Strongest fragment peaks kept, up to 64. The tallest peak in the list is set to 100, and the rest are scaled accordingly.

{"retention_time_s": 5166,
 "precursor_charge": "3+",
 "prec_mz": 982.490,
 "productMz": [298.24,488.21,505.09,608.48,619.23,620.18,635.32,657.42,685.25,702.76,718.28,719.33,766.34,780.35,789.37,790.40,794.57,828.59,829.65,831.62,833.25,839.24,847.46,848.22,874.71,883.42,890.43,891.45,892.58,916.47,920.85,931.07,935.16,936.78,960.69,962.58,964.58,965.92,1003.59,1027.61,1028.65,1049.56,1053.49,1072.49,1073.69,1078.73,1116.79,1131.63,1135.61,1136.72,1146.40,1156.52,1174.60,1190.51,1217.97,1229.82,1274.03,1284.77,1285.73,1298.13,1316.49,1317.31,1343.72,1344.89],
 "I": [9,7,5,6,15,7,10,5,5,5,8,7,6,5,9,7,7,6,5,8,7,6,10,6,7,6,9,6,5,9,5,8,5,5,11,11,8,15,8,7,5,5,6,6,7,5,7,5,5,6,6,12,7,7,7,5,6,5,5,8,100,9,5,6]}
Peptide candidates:
* WKPMIEEISGLTEGQDFHLVFSPER (confidence 90%)
Modified residues: none | Elemental formula: C134H201N33O40S | Theoretical neutral mass: 2944.4429 Da | Backbone bonds with an ion: 8 of 24 | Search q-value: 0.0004 | Taxon: Cutibacterium granulosum | Measured neutral mass: 2944.448 Da
Peak labels: 298.24: b_2-NH3 | 488.21: y_4 | 635.32: y_5 | 831.62: y_14^2+ | 847.46: y_7 | 916.47: y_16^2+ | 1027.61: b_8 | 1028.65: b_8 iso1 | 1131.63: y_9 | 1156.52: b_20^2+ | 1284.77: b_11 | 1316.49: y_23^2+

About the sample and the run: Sample source (organism): Cutibacterium granulosum DSM 20700. The peptides come from proteins digested with trypsin. Fragmentation was carried out by CID, with Orbitrap Fusion Lumos as the instrument. Expect fragment mass errors of up to 0.5 m/z.